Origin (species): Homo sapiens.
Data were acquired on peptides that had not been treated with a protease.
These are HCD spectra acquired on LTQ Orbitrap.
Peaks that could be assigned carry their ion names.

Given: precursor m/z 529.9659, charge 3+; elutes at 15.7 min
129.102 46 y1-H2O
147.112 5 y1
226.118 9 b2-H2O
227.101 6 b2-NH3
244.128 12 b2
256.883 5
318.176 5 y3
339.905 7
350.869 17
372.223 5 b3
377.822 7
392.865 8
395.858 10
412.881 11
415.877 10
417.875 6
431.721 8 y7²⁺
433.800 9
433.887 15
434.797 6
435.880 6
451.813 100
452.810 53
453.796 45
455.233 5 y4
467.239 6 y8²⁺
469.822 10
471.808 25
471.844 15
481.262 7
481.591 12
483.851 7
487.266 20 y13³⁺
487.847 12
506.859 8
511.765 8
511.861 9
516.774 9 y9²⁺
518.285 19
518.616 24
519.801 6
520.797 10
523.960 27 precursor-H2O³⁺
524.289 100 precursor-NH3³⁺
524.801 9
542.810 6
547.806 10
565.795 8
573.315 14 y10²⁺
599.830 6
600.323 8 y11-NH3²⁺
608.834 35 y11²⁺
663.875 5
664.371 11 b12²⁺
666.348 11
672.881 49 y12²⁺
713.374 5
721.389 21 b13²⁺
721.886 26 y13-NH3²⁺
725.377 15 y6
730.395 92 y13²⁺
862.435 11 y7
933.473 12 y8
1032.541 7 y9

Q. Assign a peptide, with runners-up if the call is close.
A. KDKAIVAHNRHGNK
Probability correct: 0.99